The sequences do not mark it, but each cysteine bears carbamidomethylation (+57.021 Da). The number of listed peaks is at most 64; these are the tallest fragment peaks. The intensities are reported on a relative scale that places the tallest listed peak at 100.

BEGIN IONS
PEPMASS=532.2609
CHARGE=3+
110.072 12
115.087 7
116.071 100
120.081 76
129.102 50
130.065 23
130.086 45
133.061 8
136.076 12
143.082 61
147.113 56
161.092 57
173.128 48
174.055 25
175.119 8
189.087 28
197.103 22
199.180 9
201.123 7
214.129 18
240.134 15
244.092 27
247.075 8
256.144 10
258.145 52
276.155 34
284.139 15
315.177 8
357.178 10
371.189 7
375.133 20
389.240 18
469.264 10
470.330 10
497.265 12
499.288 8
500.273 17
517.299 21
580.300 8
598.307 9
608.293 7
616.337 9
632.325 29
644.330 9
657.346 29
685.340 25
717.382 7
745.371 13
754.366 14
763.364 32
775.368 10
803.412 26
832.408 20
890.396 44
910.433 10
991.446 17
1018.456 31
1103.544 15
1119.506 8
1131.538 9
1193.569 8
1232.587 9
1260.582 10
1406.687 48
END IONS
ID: STGRPWFMDQLEK
Confidence: high
Molecular formula: C71H107N19O21S | Precursor mass error: -0.1 ppm | Explained intensity: 58% | Backbone bonds with an ion: 10 of 12 | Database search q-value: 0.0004 | Stretches of unproven order: G3-R4, P5-W6
Peak labels:
120.081: immonium F
129.102: y1-H2O
130.086: y1-NH3
147.113: y1
161.092: a2
189.087: b2
214.129: internal-GR
244.092: internal-DQ
247.075: internal-MD
256.144: internal-PW-CO
258.145: y2-H2O
276.155: y2
284.139: internal-PW
315.177: internal-TGR
357.178: internal-DQL
371.189: internal-QLE
375.133: internal-MDQ
389.240: y3
497.265: internal-GRPW
499.288: y4-H2O
500.273: y4-NH3
517.299: y4
632.325: y5
657.346: a6
685.340: b6
745.371: y12-H2O 2+
754.366: y12 2+
763.364: y6
832.408: b7
910.433: y7
1193.569: y9
1406.687: y11

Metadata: The study covers Spodoptera frugiperda and Trichoplusia ni. Experimental condition: strain: Sf21; material: cells; extract: tryptic peptides, high pH reversed-phase prefractionated; method: MaxQuant Andromeda peak list, HCD FTMS. Digestion enzyme: trypsin. These are deconvoluted peaks, so an ion of higher charge, the precursor included, can appear at its 1+ m/z.